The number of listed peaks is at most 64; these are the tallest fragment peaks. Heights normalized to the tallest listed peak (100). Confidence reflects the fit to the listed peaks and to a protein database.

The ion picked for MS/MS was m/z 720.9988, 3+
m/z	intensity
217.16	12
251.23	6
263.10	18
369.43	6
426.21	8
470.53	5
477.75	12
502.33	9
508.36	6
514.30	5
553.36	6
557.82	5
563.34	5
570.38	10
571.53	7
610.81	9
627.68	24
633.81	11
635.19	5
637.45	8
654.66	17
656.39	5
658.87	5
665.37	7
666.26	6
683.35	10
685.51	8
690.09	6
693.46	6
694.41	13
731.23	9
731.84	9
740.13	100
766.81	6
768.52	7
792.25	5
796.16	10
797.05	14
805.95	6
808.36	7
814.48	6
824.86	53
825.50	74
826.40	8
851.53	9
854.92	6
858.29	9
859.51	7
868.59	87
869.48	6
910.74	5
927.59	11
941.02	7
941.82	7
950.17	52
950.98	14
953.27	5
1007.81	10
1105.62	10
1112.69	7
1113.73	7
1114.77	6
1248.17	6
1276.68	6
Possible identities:
1. FDYSGIGNSDGNLKEC(cam)TVGK (99%)
Elemental formula: C91H141N25O34S | Backbone bonds with an ion: 9 of 19 | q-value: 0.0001
Fragment matches:
ion	m/z
b2	263.10
b3	426.21
y10++	553.36
b5	570.38
y11++	610.81
y18+++	633.81
y12++	654.66
b6-H2O	665.37
b6	683.35
y6	693.46
y14++	740.13
y16++	824.86
y17++	868.59
y18-H2O++	941.02
y18++	950.17
y19++ or b19++	1007.81
y10	1105.62

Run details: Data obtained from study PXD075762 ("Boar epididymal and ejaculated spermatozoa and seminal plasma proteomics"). Organism: Sus scrofa domesticus. The sample: strain: Pietrain; material: epididymal spermatozoa; health: mature fertile; fraction: gel band 14; extract: SDS extraction, SDS-PAGE in-gel tryptic digest. Enzyme used for proteolysis: trypsin. Fragmentation by CID; spectra measured on LTQ Orbitrap Velos. The fragment scans are low resolution (about ±0.5 m/z).